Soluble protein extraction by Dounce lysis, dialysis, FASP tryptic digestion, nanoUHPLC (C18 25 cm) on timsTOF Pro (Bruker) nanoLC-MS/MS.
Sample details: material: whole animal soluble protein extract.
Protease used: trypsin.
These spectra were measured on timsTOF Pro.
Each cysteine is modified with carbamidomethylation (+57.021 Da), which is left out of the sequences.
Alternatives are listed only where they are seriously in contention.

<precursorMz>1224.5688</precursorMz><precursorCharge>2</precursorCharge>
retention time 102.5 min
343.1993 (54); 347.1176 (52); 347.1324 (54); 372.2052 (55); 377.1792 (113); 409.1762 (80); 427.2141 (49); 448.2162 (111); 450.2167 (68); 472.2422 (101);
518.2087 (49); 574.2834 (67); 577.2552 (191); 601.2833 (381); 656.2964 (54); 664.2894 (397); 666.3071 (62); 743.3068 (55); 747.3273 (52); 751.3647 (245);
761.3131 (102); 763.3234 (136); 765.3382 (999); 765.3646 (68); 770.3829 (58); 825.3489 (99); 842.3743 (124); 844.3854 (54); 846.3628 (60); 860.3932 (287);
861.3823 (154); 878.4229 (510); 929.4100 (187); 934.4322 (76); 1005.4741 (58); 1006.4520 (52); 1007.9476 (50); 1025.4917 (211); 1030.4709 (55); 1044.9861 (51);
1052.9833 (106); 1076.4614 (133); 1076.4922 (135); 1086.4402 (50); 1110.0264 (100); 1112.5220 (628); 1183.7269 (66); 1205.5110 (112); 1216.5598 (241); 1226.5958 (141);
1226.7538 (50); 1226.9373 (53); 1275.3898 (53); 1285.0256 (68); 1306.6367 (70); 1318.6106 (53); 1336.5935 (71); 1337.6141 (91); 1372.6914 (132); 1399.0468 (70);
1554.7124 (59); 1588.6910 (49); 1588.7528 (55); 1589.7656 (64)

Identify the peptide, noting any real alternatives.
ETIQECVSEFISFITSEASDR (prob. 99%)

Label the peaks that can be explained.
y3 at 377.1792, y4 at 448.2162, y5 at 577.2552, y6 at 664.2894, y7 at 765.3382, y8 at 878.4229, y9 at 1025.4917, y10 at 1112.5220, y12 at 1372.6914, y13^2 at 751.3647, y14 at 1588.7528, y18^2 at 1052.9833, b4 at 472.2422, b5 at 601.2833, b6 at 761.3131, b7 at 860.3932, b9 at 1076.4614, b11 at 1336.5935, y7-H2O at 747.3273, b6-H2O at 743.3068, b7-H2O at 842.3743, b8-H2O at 929.4100, b10-H2O at 1205.5110, b11-H2O at 1318.6106, internal-TIQ at 343.1993, y14 isotope at 1589.7656

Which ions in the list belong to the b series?
b4, b5, b6, b7, b9 and b11.